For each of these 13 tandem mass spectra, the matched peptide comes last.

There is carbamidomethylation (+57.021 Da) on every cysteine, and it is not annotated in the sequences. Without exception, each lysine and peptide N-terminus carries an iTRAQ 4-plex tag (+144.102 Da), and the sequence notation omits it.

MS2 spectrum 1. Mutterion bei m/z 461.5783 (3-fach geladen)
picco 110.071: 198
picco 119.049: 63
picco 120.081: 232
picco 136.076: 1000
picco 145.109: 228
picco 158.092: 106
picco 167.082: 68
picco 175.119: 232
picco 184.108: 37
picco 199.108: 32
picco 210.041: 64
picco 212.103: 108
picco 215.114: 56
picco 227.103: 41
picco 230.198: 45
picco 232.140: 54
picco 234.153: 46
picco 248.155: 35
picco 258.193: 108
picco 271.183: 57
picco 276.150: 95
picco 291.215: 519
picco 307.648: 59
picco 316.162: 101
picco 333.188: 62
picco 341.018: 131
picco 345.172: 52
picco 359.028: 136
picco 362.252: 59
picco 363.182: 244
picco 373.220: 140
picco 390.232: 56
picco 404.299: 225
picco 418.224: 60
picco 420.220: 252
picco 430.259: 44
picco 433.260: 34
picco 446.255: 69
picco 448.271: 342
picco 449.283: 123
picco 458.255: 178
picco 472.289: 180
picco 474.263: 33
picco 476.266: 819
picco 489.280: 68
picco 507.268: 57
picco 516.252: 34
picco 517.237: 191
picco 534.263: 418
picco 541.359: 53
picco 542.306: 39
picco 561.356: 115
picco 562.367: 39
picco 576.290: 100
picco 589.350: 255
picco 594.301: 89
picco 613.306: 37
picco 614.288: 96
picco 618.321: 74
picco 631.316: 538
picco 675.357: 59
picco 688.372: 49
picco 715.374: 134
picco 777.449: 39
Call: MSLLYPNSTGR (0.99)
What each peak is: 136.08 = Y immonium, 145.11 = cleaved tag, 158.09 = y1-NH3, 175.12 = y1, 184.11 = int. PN-CO, 212.10 = int. PN, 215.11 = y2-NH3, 232.14 = y2, 248.16 = a1, 276.15 = b1, 307.65 = y6-NH3^2, 316.16 = y6^2, 333.19 = y3, 345.17 = b2-H2O, 363.18 = b2, 420.22 = y4, 448.27 = a3, 458.26 = b3-H2O, 476.27 = b3, 516.25 = y5-H2O, 517.24 = y5-NH3, 534.26 = y5, 561.36 = a4, 589.35 = b4, 613.31 = y6-H2O, 614.29 = y6-NH3, 631.32 = y6

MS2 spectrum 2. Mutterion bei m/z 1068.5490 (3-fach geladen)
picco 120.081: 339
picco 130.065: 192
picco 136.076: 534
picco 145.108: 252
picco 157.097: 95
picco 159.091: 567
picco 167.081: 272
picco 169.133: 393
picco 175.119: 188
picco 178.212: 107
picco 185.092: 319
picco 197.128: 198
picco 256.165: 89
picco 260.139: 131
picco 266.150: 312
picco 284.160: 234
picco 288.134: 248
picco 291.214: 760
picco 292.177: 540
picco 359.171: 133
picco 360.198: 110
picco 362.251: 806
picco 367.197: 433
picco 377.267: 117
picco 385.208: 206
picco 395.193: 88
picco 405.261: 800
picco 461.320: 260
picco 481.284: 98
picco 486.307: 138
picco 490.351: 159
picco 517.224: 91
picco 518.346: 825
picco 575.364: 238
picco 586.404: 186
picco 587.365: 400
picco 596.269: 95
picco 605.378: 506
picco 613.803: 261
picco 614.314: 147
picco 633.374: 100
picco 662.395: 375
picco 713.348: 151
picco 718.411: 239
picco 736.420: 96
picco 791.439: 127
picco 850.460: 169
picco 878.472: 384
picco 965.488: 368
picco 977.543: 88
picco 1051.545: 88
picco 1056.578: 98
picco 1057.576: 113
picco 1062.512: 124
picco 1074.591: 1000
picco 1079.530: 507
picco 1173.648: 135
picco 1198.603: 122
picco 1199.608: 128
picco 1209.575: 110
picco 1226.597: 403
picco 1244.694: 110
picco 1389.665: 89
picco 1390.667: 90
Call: FIISMNDNFYPSVTWAVPVSESNVAK (0.99)
What each peak is: 120.08 = F immonium, 136.08 = Y immonium, 145.11 = cleaved tag, 157.10 = int. PS-CO, 159.09 = W immonium, 167.08 = int. PS-H2O, 169.13 = int. VP-CO, 185.09 = int. PS, 197.13 = int. VP, 260.14 = int. TW-CO, 266.15 = int. PSV-H2O, 284.16 = int. PSV, 288.13 = int. TW, 291.21 = y1, 292.18 = b1, 359.17 = int. TWA, 362.25 = y2, 377.27 = a2, 385.21 = int. PSVT, 405.26 = b2, 461.32 = y3, 490.35 = a3, 518.35 = b3, 575.36 = y4, 587.37 = b4-H2O, 605.38 = b4, 662.40 = y5, 718.41 = b5-H2O, 736.42 = b5, 791.44 = y6, 850.46 = b6, 878.47 = y7, 965.49 = b7, 977.54 = y8, 1056.58 = y9-H2O, 1057.58 = y9-NH3, 1062.51 = b8-NH3, 1074.59 = y9, 1079.53 = b8, 1173.65 = y10, 1198.60 = a9, 1199.61 = a9 isotope, 1209.58 = b9-NH3, 1226.60 = b9, 1244.69 = y11, 1389.67 = b10, 1390.67 = b10 isotope

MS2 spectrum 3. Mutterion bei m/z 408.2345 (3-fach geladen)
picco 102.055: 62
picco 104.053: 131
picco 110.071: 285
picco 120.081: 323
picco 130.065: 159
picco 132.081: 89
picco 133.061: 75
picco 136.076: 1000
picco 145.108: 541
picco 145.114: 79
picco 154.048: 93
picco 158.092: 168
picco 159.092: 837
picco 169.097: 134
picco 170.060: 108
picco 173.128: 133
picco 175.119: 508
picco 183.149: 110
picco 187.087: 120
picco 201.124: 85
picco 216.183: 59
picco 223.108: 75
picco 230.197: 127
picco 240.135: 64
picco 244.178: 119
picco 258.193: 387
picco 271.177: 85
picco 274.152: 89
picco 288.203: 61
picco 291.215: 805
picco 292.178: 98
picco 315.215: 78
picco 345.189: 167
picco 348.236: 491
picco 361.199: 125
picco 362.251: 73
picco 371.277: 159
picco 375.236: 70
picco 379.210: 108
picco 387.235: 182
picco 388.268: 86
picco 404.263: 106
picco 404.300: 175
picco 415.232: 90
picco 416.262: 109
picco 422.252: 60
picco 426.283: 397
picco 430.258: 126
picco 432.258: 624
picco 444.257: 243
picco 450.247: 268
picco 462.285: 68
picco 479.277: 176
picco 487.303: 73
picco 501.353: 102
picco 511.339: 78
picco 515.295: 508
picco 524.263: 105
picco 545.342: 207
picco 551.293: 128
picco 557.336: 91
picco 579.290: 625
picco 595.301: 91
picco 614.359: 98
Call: FSAEVLGSLR (0.99)
What each peak is: 102.06 = E immonium, 120.08 = F immonium, 145.11 = cleaved tag, 158.09 = y1-NH3, 175.12 = y1, 271.18 = y2-NH3, 288.20 = y2, 292.18 = b1, 361.20 = b2-H2O, 375.24 = y3, 379.21 = b2, 415.23 = y4-NH3, 422.25 = a3, 432.26 = y4, 450.25 = b3, 545.34 = y5, 551.29 = a4, 579.29 = b4

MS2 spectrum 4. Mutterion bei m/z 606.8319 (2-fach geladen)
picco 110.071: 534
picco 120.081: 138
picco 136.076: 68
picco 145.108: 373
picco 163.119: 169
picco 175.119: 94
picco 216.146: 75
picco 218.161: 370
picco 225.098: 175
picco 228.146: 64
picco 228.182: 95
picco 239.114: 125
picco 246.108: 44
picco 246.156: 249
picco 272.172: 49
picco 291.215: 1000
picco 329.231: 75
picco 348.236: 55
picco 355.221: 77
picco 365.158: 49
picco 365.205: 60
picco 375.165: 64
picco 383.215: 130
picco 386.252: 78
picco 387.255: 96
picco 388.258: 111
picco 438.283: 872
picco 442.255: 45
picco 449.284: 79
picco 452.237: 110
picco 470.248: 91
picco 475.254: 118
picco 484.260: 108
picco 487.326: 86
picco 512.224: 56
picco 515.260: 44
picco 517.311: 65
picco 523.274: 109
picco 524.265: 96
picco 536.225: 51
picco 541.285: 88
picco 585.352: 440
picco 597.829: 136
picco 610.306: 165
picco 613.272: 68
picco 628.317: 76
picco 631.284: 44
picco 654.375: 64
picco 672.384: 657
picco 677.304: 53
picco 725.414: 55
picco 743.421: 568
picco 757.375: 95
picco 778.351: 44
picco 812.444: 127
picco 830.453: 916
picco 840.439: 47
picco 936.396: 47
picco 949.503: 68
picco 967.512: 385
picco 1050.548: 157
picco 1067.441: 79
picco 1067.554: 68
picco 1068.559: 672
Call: THSASFFK (0.99)
What each peak is: 110.07 = H immonium, 120.08 = F immonium, 145.11 = cleaved tag, 218.16 = a1, 225.10 = int. HS, 246.11 = int. SAS, 246.16 = b1, 291.22 = y1, 355.22 = a2, 365.21 = b2-H2O, 383.22 = b2, 438.28 = y2, 442.26 = a3, 452.24 = b3-H2O, 470.25 = b3, 475.25 = y7-H2O^2, 484.26 = y7^2, 523.27 = b4-H2O, 541.29 = b4, 585.35 = y3, 597.83 = precursor-H2O^2, 610.31 = b5-H2O, 628.32 = b5, 654.38 = y4-H2O, 672.38 = y4, 725.41 = y5-H2O, 743.42 = y5, 757.38 = b6-H2O, 812.44 = y6-H2O, 830.45 = y6, 949.50 = y7-H2O, 967.51 = y7

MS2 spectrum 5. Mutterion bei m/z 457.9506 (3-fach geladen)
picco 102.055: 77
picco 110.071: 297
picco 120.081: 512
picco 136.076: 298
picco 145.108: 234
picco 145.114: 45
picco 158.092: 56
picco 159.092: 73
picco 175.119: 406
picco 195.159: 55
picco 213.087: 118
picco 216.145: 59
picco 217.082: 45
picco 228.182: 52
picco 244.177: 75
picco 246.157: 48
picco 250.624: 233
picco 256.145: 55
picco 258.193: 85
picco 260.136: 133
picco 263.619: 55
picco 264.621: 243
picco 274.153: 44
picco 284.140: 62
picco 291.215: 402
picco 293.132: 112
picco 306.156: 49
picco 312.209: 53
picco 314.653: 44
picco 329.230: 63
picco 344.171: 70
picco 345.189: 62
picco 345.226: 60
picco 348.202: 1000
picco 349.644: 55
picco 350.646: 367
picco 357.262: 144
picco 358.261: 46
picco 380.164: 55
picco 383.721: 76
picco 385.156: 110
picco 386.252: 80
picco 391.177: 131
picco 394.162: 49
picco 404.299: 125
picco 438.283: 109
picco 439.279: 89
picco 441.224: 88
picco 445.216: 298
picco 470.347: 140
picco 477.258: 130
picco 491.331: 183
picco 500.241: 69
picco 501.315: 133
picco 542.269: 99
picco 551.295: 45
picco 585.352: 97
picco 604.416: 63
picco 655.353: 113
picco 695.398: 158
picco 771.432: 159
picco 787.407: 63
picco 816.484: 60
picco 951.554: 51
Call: NADPILISLK (0.90)
What each peak is: 145.11 = cleaved tag, 291.22 = y1, 404.30 = y2, 445.22 = b3, 491.33 = y3, 542.27 = b4, 604.42 = y4, 655.35 = b5

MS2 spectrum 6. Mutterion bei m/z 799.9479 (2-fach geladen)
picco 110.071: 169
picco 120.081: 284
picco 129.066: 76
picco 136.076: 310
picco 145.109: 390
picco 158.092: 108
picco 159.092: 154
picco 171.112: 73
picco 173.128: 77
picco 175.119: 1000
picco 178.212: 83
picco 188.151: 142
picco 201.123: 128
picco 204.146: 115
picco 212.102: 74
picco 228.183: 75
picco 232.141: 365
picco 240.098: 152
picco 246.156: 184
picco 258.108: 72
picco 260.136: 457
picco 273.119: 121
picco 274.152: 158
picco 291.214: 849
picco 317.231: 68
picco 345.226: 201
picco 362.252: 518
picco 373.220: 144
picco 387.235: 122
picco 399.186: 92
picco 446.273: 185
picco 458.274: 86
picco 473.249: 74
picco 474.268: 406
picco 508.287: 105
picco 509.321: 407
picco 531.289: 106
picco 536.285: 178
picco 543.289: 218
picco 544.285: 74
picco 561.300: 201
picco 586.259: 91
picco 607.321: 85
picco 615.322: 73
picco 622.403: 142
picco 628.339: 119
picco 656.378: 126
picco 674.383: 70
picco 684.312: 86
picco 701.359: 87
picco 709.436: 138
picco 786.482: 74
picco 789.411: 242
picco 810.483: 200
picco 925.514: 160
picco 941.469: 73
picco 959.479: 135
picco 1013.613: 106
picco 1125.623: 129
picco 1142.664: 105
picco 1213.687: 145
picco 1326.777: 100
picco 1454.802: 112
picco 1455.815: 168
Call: SLESLDTSLFAK (0.99)
What each peak is: 120.08 = F immonium, 145.11 = cleaved tag, 173.13 = int. SL-CO, 201.12 = int. SL, 204.15 = a1, 232.14 = b1, 291.21 = y1, 317.23 = a2, 345.23 = b2, 362.25 = y2, 446.27 = a3, 474.27 = b3, 509.32 = y3, 543.29 = b4-H2O, 561.30 = b4, 622.40 = y4, 656.38 = b5-H2O, 674.38 = b5, 709.44 = y5, 789.41 = b6, 810.48 = y6, 925.51 = y7, 959.48 = b8-H2O, 1125.62 = y9

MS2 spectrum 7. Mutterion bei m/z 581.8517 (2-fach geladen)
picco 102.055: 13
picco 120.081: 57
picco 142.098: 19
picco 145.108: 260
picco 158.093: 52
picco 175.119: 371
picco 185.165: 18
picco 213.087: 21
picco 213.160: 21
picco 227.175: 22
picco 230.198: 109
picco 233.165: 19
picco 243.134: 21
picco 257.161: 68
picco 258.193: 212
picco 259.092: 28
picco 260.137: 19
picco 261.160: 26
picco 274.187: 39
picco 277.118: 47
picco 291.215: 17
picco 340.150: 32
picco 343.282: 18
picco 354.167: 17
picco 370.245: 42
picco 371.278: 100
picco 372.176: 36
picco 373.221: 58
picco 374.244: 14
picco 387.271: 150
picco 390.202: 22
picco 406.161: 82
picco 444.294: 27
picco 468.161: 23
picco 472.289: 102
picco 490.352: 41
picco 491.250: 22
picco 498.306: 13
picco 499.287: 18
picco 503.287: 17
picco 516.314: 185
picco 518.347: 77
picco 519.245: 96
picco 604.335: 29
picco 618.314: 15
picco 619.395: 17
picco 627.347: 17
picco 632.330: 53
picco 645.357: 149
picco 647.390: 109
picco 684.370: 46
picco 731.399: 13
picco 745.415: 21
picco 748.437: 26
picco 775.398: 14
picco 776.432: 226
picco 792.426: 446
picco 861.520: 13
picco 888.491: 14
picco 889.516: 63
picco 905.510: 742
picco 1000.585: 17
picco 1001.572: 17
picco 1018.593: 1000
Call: LLFEELVR (0.99)
What each peak is: 102.06 = E immonium, 120.08 = F immonium, 145.11 = cleaved tag, 158.09 = y1-NH3, 175.12 = y1, 185.17 = int. LV-CO, 213.16 = int. LV, 230.20 = a1, 233.17 = int. LF-CO, 243.13 = int. EL, 257.16 = y2-NH3, 258.19 = b1, 259.09 = int. EE, 261.16 = int. LF, 274.19 = y2, 277.12 = int. FE, 343.28 = a2, 354.17 = int. EEL-H2O, 370.25 = y3-NH3, 371.28 = b2, 372.18 = int. EEL, 387.27 = y3, 390.20 = int. LFE, 406.16 = int. FEE, 490.35 = a3, 498.31 = y4-H2O, 499.29 = y4-NH3, 516.31 = y4, 518.35 = b3, 519.25 = int. LFEE, 619.40 = a4, 627.35 = y5-H2O, 645.36 = y5, 647.39 = b4, 748.44 = a5, 775.40 = y6-NH3, 776.43 = b5, 792.43 = y6, 861.52 = a6, 888.49 = y7-NH3, 889.52 = b6, 905.51 = y7

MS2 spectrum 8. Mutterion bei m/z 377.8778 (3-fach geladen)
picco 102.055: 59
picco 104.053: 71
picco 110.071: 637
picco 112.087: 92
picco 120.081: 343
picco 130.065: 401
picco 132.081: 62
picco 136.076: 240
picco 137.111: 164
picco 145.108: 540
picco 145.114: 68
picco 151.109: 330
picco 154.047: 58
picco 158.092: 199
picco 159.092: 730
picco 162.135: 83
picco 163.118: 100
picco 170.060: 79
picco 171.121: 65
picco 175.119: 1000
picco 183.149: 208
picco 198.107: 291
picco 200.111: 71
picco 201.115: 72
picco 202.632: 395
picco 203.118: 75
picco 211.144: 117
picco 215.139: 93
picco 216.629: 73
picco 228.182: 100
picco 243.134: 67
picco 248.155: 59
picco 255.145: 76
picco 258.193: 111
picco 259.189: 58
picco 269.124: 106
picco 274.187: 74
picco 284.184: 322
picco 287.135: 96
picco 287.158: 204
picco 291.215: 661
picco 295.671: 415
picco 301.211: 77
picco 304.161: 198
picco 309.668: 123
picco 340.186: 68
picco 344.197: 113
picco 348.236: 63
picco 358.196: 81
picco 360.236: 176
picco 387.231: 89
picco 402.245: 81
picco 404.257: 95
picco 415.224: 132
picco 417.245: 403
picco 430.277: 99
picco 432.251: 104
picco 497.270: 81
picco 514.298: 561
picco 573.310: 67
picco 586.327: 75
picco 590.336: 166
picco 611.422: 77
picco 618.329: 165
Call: RMWPLER (0.99)
What each peak is: 102.06 = E immonium, 104.05 = M immonium, 112.09 = R-NH3 immonium, 145.11 = cleaved tag, 151.11 = b1^2, 158.09 = y1-NH3, 159.09 = W immonium, 175.12 = y1, 216.63 = b2^2, 287.14 = y2-NH3, 301.21 = b1, 304.16 = y2, 309.67 = b3^2, 340.19 = int. PLE, 358.20 = b4^2, 404.26 = a2, 415.22 = b2-NH3, 417.25 = y3, 432.25 = b2, 497.27 = y4-NH3, 514.30 = y4, 590.34 = a3, 618.33 = b3

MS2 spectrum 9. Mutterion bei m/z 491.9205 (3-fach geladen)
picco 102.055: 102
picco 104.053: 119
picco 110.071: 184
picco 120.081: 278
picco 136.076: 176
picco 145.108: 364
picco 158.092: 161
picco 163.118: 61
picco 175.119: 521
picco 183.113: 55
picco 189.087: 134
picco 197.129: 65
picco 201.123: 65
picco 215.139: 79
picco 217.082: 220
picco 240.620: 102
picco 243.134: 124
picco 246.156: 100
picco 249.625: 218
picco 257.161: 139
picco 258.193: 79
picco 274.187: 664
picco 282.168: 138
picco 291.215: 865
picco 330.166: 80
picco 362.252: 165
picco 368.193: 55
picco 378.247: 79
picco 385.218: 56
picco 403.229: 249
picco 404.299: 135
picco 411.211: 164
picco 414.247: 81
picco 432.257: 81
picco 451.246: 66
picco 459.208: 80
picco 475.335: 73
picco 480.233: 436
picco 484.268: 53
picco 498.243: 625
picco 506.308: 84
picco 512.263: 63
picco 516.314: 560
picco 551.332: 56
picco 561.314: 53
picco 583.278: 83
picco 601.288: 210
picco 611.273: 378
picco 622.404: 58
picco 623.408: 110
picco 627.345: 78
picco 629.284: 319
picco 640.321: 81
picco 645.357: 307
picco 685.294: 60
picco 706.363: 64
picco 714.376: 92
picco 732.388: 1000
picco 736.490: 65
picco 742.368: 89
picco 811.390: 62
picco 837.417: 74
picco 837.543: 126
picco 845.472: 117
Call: HESMISELEVR (0.99)
What each peak is: 102.06 = E immonium, 104.05 = M immonium, 110.07 = H immonium, 145.11 = cleaved tag, 158.09 = y1-NH3, 175.12 = y1, 183.11 = int. IS-H2O, 189.09 = int. ES-CO, 201.12 = int. IS, 215.14 = int. EL-CO, 217.08 = int. ES, 240.62 = b3-H2O^2, 243.13 = int. EL, 249.63 = b3^2, 257.16 = y2-NH3, 274.19 = y2, 282.17 = b1, 330.17 = int. ISE, 385.22 = y3-H2O, 403.23 = y3, 411.21 = b2, 459.21 = int. SELE, 480.23 = b3-H2O, 498.24 = b3, 516.31 = y4, 601.29 = a4, 611.27 = b4-H2O, 627.35 = y5-H2O, 629.28 = b4, 645.36 = y5, 714.38 = y6-H2O, 732.39 = y6, 742.37 = b5, 811.39 = b6-H2O, 845.47 = y7

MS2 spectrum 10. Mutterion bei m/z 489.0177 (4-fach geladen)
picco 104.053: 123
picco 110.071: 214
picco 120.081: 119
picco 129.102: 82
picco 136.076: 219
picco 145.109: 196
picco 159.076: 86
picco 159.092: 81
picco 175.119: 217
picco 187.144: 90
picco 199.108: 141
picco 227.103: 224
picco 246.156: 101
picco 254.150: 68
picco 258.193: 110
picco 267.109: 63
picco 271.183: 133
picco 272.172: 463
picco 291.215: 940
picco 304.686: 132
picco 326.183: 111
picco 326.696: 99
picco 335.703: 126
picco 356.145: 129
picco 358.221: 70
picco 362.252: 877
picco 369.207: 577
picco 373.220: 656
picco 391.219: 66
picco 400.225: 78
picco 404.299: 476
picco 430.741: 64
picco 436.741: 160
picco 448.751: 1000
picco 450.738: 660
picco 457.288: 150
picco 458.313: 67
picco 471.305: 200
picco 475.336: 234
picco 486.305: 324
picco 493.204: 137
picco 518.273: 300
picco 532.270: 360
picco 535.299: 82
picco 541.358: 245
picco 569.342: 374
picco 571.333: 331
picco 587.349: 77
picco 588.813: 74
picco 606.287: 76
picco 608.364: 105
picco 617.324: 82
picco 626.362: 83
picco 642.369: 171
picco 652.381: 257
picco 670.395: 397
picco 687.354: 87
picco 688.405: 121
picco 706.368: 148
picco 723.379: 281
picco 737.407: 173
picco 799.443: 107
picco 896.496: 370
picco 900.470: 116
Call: VNIHEYYLGNMLAK (0.99)
What each peak is: 104.05 = M immonium, 110.07 = H immonium, 136.08 = Y immonium, 145.11 = cleaved tag, 291.22 = y1, 304.69 = b4^2, 358.22 = b2, 362.25 = y2, 369.21 = b5^2, 450.74 = b6^2, 458.31 = y3-NH3, 471.31 = b3, 475.34 = y3, 532.27 = b7^2, 588.81 = b8^2, 608.36 = b4, 617.32 = b9^2, 737.41 = b5, 900.47 = b6

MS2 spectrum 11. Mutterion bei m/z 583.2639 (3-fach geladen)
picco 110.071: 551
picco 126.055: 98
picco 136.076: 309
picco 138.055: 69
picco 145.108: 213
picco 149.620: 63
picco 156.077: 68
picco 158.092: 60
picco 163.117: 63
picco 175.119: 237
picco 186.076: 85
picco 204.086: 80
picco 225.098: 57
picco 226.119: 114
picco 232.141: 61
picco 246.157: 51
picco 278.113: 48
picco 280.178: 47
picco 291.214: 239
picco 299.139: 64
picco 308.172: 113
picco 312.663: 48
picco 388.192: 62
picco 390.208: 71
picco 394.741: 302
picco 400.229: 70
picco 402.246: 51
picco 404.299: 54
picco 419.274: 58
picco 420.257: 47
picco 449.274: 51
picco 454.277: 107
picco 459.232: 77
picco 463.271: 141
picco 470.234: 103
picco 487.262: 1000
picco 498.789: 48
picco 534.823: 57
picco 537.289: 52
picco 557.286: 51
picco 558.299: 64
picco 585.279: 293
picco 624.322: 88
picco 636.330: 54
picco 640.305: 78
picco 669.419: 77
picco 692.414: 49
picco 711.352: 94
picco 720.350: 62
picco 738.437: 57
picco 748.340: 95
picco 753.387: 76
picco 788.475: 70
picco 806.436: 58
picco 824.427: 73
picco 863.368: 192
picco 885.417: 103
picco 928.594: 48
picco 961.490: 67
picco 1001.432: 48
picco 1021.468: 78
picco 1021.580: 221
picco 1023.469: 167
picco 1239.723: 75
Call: YYNYDSSSHPQSR (0.99)
What each peak is: 110.07 = H immonium, 136.08 = Y immonium, 145.11 = cleaved tag, 158.09 = y1-NH3, 175.12 = y1, 225.10 = int. SH, 226.12 = int. PQ, 278.11 = int. YN, 280.18 = a1, 308.17 = b1, 312.66 = y5^2, 390.21 = y3, 470.23 = y4-NH3, 487.26 = y4, 557.29 = a3, 585.28 = b3, 624.32 = y5, 711.35 = y6, 720.35 = a4, 748.34 = b4, 863.37 = b5, 885.42 = y8

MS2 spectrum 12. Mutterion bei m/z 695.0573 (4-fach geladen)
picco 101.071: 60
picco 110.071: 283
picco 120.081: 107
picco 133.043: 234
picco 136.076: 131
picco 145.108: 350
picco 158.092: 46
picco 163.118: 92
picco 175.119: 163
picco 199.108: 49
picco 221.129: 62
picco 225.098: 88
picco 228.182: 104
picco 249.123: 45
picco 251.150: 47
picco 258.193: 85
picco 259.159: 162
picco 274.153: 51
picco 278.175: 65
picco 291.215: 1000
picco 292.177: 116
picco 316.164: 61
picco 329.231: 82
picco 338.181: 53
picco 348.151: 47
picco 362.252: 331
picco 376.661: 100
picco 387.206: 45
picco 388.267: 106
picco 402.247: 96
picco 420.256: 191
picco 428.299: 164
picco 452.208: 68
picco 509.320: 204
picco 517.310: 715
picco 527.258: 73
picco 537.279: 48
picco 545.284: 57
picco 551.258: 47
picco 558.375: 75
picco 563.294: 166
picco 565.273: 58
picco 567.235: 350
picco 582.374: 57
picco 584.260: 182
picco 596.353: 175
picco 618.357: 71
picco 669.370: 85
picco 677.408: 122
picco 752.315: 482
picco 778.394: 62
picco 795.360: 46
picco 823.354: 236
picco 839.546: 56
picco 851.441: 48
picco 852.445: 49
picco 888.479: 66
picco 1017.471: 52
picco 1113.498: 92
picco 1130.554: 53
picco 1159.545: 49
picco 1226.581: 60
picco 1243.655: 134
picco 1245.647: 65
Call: FCDQGACSGSLSHLGYDCTPEK (0.99)
What each peak is: 101.07 = Q immonium, 110.07 = H immonium, 120.08 = F immonium, 133.04 = C(cam) immonium, 136.08 = Y immonium, 145.11 = cleaved tag, 199.11 = int. TP, 225.10 = int. SH, 251.15 = int. HL, 259.16 = y3^2, 291.22 = y1, 292.18 = b1, 338.18 = int. LSH, 402.25 = y2-H2O, 420.26 = y2, 452.21 = b2, 517.31 = y3, 567.24 = b3, 618.36 = y4, 752.32 = b5, 778.39 = y5, 795.36 = a6, 823.35 = b6, 1113.50 = y8, 1226.58 = y9

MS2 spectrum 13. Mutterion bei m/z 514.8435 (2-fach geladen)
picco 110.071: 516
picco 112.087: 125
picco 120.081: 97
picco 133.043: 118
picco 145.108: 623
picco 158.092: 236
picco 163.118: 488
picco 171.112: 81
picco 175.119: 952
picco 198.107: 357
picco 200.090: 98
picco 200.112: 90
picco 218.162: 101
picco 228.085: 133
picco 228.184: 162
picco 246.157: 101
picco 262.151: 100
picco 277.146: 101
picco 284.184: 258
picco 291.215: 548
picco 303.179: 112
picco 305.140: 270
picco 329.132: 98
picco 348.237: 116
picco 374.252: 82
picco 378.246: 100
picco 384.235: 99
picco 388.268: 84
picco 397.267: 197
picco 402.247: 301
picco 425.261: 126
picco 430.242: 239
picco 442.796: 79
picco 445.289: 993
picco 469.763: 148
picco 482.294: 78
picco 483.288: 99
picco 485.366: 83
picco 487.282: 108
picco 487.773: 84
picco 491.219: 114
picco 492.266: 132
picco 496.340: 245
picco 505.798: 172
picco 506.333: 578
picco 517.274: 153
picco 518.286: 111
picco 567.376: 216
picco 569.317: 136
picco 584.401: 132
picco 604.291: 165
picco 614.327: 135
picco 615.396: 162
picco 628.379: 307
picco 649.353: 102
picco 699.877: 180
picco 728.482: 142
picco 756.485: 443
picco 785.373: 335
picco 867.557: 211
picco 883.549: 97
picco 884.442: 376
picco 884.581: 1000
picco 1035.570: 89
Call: RIVAPGK (0.95)
What each peak is: 112.09 = R-NH3 immonium, 145.11 = cleaved tag, 291.22 = y1, 348.24 = y2, 397.27 = b2-NH3, 445.29 = y3, 485.37 = a3, 496.34 = b3-NH3, 506.33 = precursor-NH3^2, 567.38 = b4-NH3, 584.40 = b4, 615.40 = y5, 728.48 = y6

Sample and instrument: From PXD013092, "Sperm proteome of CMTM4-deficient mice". Species: Mus musculus. Experimental condition: material: sperm; itraq mix: Cmtm4 knockout and wild type. Protease used: trypsin. MS used: Q Exactive.